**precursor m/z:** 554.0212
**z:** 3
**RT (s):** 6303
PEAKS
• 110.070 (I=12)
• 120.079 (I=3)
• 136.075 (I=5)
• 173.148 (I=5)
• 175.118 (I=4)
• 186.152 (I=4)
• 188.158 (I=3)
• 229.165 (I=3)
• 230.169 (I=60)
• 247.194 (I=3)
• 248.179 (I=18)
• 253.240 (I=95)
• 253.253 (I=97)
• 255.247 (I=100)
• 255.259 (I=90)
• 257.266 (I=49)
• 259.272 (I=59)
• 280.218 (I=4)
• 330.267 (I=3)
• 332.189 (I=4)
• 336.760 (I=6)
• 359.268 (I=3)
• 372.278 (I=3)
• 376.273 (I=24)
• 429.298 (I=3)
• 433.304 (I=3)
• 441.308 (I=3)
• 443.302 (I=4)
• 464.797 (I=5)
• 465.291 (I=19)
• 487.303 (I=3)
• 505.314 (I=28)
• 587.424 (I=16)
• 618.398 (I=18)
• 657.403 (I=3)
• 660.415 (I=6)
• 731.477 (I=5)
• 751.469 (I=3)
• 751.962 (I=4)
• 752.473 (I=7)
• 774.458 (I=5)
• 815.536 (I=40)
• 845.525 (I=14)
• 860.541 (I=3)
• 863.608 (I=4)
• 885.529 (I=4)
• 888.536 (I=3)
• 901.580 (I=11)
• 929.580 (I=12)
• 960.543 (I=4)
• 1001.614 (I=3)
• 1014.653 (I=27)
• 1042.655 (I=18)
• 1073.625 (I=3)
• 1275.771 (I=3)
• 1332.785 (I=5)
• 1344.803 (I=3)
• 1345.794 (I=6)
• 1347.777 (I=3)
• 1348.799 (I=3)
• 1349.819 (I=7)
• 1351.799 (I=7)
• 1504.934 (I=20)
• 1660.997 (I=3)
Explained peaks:
- 230.169: cleaved tag
- 376.273: y1
- 465.291: b4++
- 487.303: y2-H2O
- 505.314: y2
- 587.424: b1
- 618.398: y3
- 731.477: y4
- 815.536: b3
- 845.525: y5
- 901.580: a4
- 929.580: b4
- 960.543: y6
- 1042.655: b5
- 1073.625: y7
Best match: [TMT6plex]-K[TMT6plex]LDNLIEK[TMT6plex]
Chance of being right: 99%
Other contenders: -
PTMs: a TMT 6/10/11-plex tag on the N-terminus, a TMT 6/10/11-plex tag on K1 and a TMT 6/10/11-plex tag on K8 | Chemical formula: C67[13C]12H137N14[15N]3O20 | Intensity explained: 28% | Bond coverage: 7 of 7 | From protein: Synaptobrevin homolog YKT6 (MGAL_10B088148, A0A8B6HCS6) | Location: 167-174 | Organism: Mytilus galloprovincialis | Measured neutral mass: 1659.042 Da | Order not fixed by the main ion series: none

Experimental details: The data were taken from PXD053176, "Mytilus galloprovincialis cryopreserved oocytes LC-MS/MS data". Derived from Mytilus galloprovincialis. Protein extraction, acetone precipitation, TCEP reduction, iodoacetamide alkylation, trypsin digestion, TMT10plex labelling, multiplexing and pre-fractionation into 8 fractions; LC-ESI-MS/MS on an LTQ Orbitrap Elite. Peptides were generated by digestion with trypsin. These spectra were measured on LTQ Orbitrap Elite.